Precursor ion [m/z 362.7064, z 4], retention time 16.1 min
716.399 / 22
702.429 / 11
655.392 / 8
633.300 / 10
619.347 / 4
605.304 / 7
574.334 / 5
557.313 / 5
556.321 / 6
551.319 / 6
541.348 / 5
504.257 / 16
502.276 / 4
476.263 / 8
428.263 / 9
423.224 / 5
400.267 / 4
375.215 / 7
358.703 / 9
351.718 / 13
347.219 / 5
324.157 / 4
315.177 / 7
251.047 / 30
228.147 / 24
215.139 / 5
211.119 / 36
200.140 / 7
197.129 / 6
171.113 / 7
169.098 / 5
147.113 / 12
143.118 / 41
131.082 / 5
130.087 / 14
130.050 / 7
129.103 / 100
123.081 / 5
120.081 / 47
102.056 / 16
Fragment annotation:
  147.113 y1
  702.429 y6
  351.718 y6^2
  228.147 b2
  375.215 b3
  504.257 b4
  633.300 b5
  129.103 y1-H2O
  130.087 y1-NH3
  211.119 b2-NH3
  347.219 a3
  476.263 a4
  605.304 a5
  315.177 int SAR
  428.263 int LSAR
  102.056 imm(E)
  120.081 imm(F)
Candidate: ARFEELSARLQK - 0.99
PTMs: none | Theoretical neutral mass: 1446.7943 Da | Error: +1.5 ppm | Cleavages seen: 6 of 11 | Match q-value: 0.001 | From protein: Putative Tol-Pal system protein YbgF (NITMOv2_3693, A0A0K2GGJ8) | Species: Nitrospira moscoviensis

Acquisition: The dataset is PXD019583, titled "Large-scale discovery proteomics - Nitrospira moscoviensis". Sample origin: Nitrospira moscoviensis. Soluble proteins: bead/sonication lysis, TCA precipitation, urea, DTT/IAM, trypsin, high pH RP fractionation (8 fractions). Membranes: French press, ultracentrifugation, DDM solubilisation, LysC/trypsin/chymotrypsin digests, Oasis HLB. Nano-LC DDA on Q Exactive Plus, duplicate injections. Experimental condition: strain: M-1; genome: NZ_CP011801.1; material: cells; medium: NOB mineral salts medium with nitrite; setting: membrane bioreactor, steady state; extract: membrane protein fraction (DDM solubilised). The digestion used trypsin.